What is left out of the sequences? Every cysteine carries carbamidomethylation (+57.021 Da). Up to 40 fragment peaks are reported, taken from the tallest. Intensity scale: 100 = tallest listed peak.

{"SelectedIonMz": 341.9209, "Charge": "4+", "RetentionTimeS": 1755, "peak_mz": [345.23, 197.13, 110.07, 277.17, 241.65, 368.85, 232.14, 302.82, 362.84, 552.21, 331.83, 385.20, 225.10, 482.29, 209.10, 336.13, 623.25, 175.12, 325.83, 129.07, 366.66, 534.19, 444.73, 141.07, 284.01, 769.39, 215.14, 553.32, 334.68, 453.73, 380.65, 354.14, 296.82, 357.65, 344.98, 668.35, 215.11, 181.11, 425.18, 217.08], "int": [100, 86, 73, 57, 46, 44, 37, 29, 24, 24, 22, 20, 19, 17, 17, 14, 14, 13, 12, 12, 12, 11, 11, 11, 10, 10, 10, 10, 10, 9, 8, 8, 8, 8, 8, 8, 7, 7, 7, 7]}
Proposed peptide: ELESHTDAHLGR
Match probability: 99%
Could also be: -
Modifications: none
Calculated mass: 1363.6480 Da
Error: +4.7 ppm
Bond coverage: 9 of 11
Peak annotations:
| m/z | ion |
|---|---|
| 345.23 | y(3) |
| 110.07 | immonium H |
| 277.17 | y(5)²⁺ |
| 241.65 | y(4)²⁺ |
| 232.14 | y(2) |
| 302.82 | y(8)³⁺ |
| 331.83 | y(9)³⁺ |
| 385.20 | y(7)²⁺ |
| 225.10 | int. SH |
| 482.29 | y(4) |
| 209.10 | int. AH |
| 336.13 | int. ESH-H2O |
| 175.12 | y(1) |
| 444.73 | y(8)-H2O²⁺ |
| 769.39 | y(7) |
| 215.14 | a(2) |
| 553.32 | y(5) |
| 334.68 | y(6)²⁺ |
| 453.73 | y(8)²⁺ |
| 354.14 | int. ESH |
| 668.35 | y(6) |
| 215.11 | y(2)-NH3 |
| 181.11 | int. AH-CO |
| 425.18 | int. HTDA |
| 217.08 | int. ES |

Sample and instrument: The sample under study is from Homo sapiens. The protease used was trypsin. Ions fragmented via HCD.